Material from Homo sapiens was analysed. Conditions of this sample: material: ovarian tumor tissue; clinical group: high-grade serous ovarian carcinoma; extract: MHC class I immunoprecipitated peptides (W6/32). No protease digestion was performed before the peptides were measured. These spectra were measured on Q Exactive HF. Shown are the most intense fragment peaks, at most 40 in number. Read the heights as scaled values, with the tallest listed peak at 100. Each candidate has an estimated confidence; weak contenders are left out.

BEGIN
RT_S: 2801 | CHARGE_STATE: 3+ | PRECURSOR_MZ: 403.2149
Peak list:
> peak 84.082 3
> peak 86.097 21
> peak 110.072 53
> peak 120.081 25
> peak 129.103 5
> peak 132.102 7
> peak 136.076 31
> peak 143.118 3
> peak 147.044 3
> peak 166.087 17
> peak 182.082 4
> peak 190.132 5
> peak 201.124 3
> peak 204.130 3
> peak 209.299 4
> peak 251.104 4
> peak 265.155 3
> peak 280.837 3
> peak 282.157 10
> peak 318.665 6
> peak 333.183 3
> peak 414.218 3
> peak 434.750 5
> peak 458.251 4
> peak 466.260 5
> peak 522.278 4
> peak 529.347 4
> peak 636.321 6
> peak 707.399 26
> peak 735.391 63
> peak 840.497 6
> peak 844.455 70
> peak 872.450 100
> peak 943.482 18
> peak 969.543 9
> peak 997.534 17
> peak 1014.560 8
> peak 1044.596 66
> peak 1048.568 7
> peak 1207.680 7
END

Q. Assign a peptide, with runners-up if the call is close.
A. RLHDNVHAVF
Probability: 0.99

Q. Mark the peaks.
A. 872.450 [b7]; 844.455 [a7]; 735.391 [b6]; 110.072 [Imm-H]; 707.399 [a6]; 120.081 [Imm-F]; 86.097 [Imm-L/I]; 943.482 [b8]; 166.087 [y1]; 636.321 [b5]; 318.665 [b5(2+)]; 522.278 [b4]; 265.155 [y2]; 204.130 [b3(2+)]

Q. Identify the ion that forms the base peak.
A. The annotation at m/z 872.450 is b7, which stands for the first 7 residues (RLHDNVH), charge 1+.

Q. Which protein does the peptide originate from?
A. Rho-related GTP-binding protein RhoD (RHOD, O00212), residues 174 to 183.